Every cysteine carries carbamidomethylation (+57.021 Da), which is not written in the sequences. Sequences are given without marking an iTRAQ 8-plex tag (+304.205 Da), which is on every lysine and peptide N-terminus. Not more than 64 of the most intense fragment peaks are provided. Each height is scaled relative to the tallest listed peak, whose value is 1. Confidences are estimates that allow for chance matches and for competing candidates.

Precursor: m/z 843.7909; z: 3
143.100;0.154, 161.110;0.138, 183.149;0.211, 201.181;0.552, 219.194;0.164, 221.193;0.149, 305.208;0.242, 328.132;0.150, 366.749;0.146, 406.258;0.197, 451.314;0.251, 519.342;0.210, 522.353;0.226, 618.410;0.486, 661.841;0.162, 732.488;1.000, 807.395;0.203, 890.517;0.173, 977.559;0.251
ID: TIVSNASCTTNCLAPLAK [fairly high]
Elemental formula: C93[13C]14H185N29[15N]2O34S2
Calculated monoisotopic mass: 2528.3552 Da
Precursor error: -1.7 ppm
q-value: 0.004
Order not fixed by the main ion series: S4-A6, C8-A14, P15-L16
Fragment assignments: y4 2+ at 366.749 | b1 at 406.258 | y1 at 451.314 | b2 at 519.342 | y2 at 522.353 | b3 at 618.410 | y4 at 732.488 | b6 at 890.517 | b7 at 977.559

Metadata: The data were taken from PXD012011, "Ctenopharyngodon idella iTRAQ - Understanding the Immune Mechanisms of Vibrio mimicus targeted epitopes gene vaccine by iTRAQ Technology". The analysed material came from Ctenopharyngodon idella. Cleavage enzyme: trypsin. Mass spectrometer: Q Exactive.